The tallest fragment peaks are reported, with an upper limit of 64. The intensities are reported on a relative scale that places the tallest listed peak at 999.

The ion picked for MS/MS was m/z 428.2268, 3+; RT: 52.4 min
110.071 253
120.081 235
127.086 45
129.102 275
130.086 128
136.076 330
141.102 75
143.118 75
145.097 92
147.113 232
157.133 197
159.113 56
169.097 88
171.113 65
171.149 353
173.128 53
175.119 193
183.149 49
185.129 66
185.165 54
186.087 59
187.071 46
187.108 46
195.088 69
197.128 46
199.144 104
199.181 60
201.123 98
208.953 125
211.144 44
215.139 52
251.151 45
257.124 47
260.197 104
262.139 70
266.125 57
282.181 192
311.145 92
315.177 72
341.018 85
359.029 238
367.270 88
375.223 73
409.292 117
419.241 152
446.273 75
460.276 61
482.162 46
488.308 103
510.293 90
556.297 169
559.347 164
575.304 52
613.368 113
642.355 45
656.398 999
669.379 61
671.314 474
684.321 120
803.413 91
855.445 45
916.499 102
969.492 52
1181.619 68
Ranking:
1. TAGHLDLDAELK (high, 90%)
Precursor error: +1.6 ppm | Bonds covered: 7 of 11 | Measured neutral mass: 1281.659 Da
Fragment assignments: 129.102 y1-18 | 110.071 immonium H | 147.113 y1 | 130.086 y1-17 | 260.197 y2 | 916.499 y8 | 145.097 a2 | 803.413 y7 | 1181.619 y11 | 460.276 y4 | 575.304 y5

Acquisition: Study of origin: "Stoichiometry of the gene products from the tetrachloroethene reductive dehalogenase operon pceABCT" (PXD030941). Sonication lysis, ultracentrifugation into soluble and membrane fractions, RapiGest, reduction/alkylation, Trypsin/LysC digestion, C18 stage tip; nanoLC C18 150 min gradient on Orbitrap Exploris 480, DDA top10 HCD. The peptides result from digestion with trypsin. Which instrument? Orbitrap Exploris 480.